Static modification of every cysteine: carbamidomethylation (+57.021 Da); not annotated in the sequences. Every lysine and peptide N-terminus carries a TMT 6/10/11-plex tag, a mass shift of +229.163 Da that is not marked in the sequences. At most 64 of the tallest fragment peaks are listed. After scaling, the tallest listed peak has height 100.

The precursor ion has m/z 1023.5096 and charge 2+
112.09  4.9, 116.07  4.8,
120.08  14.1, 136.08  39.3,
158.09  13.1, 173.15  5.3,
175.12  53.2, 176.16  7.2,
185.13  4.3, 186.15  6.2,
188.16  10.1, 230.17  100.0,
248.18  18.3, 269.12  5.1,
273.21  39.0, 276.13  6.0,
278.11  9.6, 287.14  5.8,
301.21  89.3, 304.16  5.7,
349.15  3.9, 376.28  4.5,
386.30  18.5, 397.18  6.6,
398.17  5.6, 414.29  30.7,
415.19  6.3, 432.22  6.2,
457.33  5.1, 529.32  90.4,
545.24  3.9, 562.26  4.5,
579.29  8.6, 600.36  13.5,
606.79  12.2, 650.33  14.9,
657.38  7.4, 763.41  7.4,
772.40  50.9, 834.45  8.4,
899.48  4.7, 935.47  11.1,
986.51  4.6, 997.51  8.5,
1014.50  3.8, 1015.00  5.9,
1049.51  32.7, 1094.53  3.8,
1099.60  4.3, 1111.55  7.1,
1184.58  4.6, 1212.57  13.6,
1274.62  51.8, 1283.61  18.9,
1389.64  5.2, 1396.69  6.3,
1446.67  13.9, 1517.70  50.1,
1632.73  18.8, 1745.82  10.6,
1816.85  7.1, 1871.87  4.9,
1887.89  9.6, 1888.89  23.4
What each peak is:
112.09  Imm-R-NH3
120.08  Imm-F
136.08  Imm-Y
158.09  y1-NH3
175.12  y1
185.13  int AI
230.17  cleaved tag
273.21  a1
276.13  int FQ
278.11  int YN
287.14  y2-NH3
301.21  b1
304.16  y2
349.15  int NYA
386.30  a2
414.29  b2
415.19  y3-NH3
432.22  y3
529.32  b3
562.26  y4-NH3
579.29  y4
600.36  b4
650.33  y5
657.38  b5
763.41  y6
772.40  b6
834.45  y7
935.47  b7
997.51  y8
1014.50  parent-H2O++
1015.00  parent-NH3++
1049.51  b8
1094.53  y9-NH3
1111.55  y9
1184.58  a9
1212.57  b9
1274.62  y10
1283.61  b10
1389.64  y11
1396.69  b11
1446.67  y12
1517.70  y13
1632.73  y14
1745.82  y15
Putative peptide: AIDAGDYNYAIAFQER
Chance of being right: 0.99
Elemental formula: C89[13C]4H137N22[15N]O29; Calculated monoisotopic mass: 2045.0057 Da; Explained intensity: 86%; Cleavages seen: 15 of 15; Source protein: Geranylgeranyl reductase (Synpcc7942_0385, Q31RA2); Location: 208-223; Species: Synechococcus elongatus

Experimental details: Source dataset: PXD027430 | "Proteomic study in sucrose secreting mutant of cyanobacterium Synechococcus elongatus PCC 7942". Derived from Synechococcus elongatus PCC 7942 = FACHB-805. Proteomic analysis of a Synechococcus elongatus PCC 7942 strain engineered for inducible sucrose secretion, to see how sucrose export changes the proteome. Samples were TMT-labelled and pooled, so the single run holds several conditions mixed together. The protease used was trypsin. The peptides were measured on Q Exactive HF.